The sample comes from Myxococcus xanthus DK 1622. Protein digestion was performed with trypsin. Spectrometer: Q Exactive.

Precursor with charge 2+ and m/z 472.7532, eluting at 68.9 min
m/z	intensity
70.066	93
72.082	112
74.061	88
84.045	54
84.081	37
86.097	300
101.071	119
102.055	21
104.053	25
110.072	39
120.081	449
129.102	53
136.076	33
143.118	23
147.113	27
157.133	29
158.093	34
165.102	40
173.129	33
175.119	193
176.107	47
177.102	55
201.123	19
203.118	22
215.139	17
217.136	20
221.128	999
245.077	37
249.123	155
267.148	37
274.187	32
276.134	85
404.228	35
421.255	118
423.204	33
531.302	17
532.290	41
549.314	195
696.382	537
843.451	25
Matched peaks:
- 175.119: y1 +R
- 274.187: y2 +V
- 421.255: y3 +F
- 549.314: y4 +Q
- 696.382: y5 +F
- 843.451: y6 +F
- 249.123: b2 +TF
- 158.093: y1-NH3
- 404.228: y3-NH3
- 531.302: y4-H2O
- 532.290: y4-NH3
- 74.061: a1
- 221.128: a2
- 276.134: internal FQ
- 423.204: internal FFQ
- 72.082: immonium V
- 84.045: immonium Q-NH3
- 101.071: immonium Q
- 120.081: immonium F
ID: TFFQFVR [near certain, 99%]
Molecular formula: C47H65N11O10
Monoisotopic mass: 943.4916 Da
Mass error: +0.3 ppm
Intensity explained: 77%
Bonds covered: 6 of 6
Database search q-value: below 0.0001
Neutral mass: 943.492 Da
Order not shown by the fragments: none